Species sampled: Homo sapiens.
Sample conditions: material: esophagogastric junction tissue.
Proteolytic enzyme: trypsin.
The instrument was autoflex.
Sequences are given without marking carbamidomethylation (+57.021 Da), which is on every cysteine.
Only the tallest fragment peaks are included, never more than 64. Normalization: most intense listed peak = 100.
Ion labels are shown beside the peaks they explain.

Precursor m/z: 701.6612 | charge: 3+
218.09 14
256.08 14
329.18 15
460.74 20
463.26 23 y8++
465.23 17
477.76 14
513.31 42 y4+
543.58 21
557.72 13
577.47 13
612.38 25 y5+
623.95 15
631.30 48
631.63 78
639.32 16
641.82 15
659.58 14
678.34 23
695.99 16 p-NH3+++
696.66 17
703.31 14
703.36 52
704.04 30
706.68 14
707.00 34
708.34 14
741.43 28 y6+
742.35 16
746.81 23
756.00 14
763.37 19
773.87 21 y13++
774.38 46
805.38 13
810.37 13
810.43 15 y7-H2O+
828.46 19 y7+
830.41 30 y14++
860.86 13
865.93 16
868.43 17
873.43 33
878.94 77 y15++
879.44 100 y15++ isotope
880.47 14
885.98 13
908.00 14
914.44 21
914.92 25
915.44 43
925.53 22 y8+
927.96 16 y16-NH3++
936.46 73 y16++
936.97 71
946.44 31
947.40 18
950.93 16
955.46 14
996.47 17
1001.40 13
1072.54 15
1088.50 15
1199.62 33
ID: ACDPLPHEEEPSEVPQLR (99%)
Mods: only the fixed ones | Monoisotopic mass: 2101.9739 Da | Mass error: -5.7 ppm | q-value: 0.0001 | Protein match: Filamin-C (FLNC, Q14315) | Protein positions: 1734-1751 | Protein's organism: Homo sapiens | Precursor neutral mass: 2101.962 Da | Peptide ends: one end was not made by the enzyme | Order not shown by the fragments: A1-C2, P6-E10, P15-R18